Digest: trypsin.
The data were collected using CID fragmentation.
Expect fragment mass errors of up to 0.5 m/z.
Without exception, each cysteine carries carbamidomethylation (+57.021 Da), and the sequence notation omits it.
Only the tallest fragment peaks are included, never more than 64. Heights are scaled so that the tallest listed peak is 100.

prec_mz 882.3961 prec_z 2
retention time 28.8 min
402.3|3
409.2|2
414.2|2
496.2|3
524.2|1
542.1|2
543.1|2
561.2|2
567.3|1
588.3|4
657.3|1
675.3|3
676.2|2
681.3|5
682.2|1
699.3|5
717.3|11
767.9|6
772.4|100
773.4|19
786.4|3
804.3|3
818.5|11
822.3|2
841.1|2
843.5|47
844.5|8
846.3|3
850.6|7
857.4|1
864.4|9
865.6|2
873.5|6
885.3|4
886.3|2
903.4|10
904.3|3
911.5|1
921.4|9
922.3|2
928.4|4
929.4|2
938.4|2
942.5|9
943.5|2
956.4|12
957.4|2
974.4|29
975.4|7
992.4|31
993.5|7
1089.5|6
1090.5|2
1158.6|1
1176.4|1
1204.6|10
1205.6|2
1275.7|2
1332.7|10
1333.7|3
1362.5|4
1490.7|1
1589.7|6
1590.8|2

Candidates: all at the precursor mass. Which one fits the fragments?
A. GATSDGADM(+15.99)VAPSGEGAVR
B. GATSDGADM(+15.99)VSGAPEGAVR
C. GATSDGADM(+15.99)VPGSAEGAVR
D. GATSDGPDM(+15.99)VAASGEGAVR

Choice A, GATSDGADM(+15.99)VAPSGEGAVR.

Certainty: 99%
Peak annotations: 402.3 -> y4, 588.3 -> y6, 772.4 -> y8, 843.5 -> y9, 942.5 -> y10, 1204.6 -> y12, 1332.7 -> y14, 767.9 -> y16^2, 818.5 -> y17^2, 822.3 -> b9, 921.4 -> b10, 992.4 -> b11, 1362.5 -> b15, 1490.7 -> b17, 1589.7 -> b18, 414.2 -> b5-H2O, 804.3 -> b9-H2O, 903.4 -> b10-H2O, 974.4 -> b11-H2O, 873.5 -> precursor-H2O^2, 773.4 -> y8 iso1, 844.5 -> y9 iso1, 904.3 -> b10-H2O iso1, 922.3 -> b10 iso1, 943.5 -> y10 iso1, 975.4 -> b11-H2O iso1, 993.5 -> b11 iso1, 1205.6 -> y12 iso1, 1333.7 -> y14 iso1, 1590.8 -> b18 iso1